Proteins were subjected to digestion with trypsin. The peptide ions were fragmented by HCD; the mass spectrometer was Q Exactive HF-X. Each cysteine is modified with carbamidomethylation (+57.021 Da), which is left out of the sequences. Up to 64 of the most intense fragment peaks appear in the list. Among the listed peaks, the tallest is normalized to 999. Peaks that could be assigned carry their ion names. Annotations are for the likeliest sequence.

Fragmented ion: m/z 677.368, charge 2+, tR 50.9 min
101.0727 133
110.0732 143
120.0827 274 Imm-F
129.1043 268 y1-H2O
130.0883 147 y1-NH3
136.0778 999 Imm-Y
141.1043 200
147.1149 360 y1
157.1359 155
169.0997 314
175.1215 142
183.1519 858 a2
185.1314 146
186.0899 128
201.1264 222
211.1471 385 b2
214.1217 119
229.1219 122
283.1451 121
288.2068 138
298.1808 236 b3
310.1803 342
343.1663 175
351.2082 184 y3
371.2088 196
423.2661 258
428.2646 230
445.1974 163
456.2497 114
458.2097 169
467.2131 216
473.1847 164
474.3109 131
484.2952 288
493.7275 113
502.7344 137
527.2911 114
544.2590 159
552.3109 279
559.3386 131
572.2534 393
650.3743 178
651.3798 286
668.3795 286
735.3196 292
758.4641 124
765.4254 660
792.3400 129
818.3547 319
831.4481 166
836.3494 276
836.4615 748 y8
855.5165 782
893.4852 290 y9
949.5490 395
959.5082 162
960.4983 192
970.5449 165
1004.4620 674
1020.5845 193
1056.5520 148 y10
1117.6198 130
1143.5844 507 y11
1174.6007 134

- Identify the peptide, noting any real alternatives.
  PLSYGGTVIDGFK
Chance of being right: 99%

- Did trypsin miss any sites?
  None.

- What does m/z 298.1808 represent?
  m/z 298.1808 = b3; the first 3 residues (PLS), charge 1+.

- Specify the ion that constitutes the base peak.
  Peak at m/z 136.0778, assigned Imm-Y: the immonium ion of tyrosine.